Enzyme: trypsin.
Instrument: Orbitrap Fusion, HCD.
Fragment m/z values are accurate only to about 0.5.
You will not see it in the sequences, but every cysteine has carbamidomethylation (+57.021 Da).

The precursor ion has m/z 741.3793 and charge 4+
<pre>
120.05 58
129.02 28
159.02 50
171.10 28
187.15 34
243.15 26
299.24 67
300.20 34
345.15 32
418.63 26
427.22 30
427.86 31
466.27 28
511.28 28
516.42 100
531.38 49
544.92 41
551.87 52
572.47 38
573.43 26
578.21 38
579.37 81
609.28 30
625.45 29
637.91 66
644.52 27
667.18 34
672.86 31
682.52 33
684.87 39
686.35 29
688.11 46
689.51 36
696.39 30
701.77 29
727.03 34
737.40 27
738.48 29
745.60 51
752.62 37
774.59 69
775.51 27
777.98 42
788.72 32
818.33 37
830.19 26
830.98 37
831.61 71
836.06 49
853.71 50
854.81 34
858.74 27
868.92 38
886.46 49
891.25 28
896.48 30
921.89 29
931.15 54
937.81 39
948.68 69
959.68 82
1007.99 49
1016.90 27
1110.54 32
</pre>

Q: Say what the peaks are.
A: y4 at 531.38, y5 +I at 644.52, y12++ at 774.59, y13++ +L at 830.98, y15++ +AE at 931.15, y16++ +G at 959.68, y17++ +N at 1016.90, y18+++ +A at 701.77, b4 at 516.42, b8++ at 466.27, b10++ +NG at 551.87, b14++ at 788.72, a1 at 129.02, y8++ or y12-NH3+++ at 511.28, y6 or b6 at 745.60, imm. F at 120.05

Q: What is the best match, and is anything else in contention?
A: RIFVTQDANGAELCLRPEFTIPVCR (99%)

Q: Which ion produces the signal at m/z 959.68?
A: For m/z 959.68, the assignment is y16++: the last 16 residues (GAELCLRPEFTIPVCR), charge 2+.

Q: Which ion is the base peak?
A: Ion: b4. m/z: 516.42. Corresponds to the first 4 residues (RIFV), charge 1+.